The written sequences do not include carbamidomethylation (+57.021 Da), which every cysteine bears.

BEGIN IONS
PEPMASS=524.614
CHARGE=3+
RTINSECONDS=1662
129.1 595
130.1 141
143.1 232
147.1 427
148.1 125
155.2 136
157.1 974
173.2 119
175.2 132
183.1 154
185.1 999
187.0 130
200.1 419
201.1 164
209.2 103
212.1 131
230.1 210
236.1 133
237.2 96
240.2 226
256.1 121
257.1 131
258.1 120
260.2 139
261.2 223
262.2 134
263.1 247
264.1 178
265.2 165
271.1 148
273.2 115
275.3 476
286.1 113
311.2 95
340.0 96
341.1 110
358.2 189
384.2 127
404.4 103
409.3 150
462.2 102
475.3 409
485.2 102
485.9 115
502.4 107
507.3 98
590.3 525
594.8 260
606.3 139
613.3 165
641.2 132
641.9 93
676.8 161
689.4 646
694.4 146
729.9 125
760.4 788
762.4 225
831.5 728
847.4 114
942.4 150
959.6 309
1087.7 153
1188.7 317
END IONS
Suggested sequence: LAAQTQQAAVDAEKK, 99%
Modifications: none
Formula: C66H114N20O24
Calculated mass: 1570.8315 Da
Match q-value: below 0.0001
Species: Prymnesium parvum
Residues the ladder does not order: none
Assignments: 129.1 -> y1-H2O | 147.1 -> y1 | 157.1 -> a2 | 185.1 -> b2 | 256.1 -> b3 | 275.3 -> y2 | 384.2 -> b4 | 404.4 -> y3 | 475.3 -> y4 | 485.2 -> b5 | 590.3 -> y5 | 594.8 -> y11²⁺ | 613.3 -> b6 | 689.4 -> y6 | 694.4 -> y13²⁺ | 729.9 -> y14²⁺ | 760.4 -> y7 | 831.5 -> y8 | 959.6 -> y9 | 1087.7 -> y10 | 1188.7 -> y11

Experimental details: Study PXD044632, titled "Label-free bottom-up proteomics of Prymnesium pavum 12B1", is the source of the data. Sample organism: Prymnesium parvum. Experimental condition: strain: 12B1; material: lyophilized cell pellet; extract: tryptic peptides (urea/SDS lysate). Peptides were produced with trypsin as the protease. Measured on Orbitrap Fusion (HCD). Fragments were measured at unit resolution, so match them within 0.5 m/z.